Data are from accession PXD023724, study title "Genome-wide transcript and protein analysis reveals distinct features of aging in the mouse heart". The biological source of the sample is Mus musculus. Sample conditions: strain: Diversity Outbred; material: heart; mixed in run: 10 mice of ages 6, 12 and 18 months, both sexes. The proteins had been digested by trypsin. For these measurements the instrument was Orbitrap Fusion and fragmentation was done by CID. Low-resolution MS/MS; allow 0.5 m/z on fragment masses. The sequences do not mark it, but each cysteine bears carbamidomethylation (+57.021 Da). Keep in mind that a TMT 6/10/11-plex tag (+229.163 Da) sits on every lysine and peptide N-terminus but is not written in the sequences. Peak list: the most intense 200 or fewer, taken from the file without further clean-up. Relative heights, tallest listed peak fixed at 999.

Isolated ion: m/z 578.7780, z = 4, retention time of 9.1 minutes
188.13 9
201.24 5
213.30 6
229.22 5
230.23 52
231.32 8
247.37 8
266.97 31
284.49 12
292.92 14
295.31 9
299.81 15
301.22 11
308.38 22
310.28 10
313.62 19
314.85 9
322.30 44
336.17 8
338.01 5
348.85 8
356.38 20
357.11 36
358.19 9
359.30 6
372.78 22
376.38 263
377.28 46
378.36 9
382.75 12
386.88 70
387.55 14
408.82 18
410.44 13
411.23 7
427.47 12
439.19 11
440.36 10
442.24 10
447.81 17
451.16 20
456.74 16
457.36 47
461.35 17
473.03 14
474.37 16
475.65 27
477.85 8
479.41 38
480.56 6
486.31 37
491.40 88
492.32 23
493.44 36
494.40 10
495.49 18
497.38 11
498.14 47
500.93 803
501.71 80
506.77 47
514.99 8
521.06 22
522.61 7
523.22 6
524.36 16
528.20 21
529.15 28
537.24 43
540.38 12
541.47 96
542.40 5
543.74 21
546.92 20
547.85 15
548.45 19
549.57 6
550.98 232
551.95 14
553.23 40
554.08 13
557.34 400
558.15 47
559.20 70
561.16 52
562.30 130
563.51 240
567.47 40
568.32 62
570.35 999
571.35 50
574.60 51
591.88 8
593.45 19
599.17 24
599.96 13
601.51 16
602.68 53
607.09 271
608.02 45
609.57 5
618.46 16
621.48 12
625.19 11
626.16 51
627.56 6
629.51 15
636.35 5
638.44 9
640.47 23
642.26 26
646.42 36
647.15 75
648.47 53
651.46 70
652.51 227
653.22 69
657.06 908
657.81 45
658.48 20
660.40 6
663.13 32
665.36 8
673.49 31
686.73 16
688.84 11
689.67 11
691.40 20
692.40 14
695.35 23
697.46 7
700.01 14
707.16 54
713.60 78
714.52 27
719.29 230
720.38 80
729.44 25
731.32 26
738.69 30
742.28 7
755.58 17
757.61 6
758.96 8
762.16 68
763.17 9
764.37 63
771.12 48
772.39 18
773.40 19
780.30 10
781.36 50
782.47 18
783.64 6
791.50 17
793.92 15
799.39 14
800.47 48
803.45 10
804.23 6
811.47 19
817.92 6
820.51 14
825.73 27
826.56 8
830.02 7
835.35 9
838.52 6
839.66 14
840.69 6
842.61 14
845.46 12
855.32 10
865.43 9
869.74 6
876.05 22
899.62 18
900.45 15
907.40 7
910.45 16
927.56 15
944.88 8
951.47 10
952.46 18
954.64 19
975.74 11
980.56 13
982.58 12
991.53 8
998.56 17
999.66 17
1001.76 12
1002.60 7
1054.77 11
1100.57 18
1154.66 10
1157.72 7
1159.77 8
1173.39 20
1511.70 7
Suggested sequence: QREEQAEPDGTEEADK plus a sodium ion in place of a proton (+21.982 Da), site not determined
Assignment confidence: high, 90%
Alternatives: none
From protein: Myosin-7 (Myh7, Q91Z83) | Location: 368-383 | Protein's organism: Mus musculus | Neutral mass: 2311.083 Da
Peak annotations: 376.38: y1, 491.40: y2, 562.30: y3, 713.60: y4, 500.93: y7++, 607.09: y9++, 707.16: y11++, 771.12: y12++, 652.51: y15+++, 550.98: b7++, 657.06: b9++, 800.47: b12++, 876.05: b13++, 695.35: y4-H2O, 377.28: y1 isotope, 492.32: y2 isotope, 714.52: y4 isotope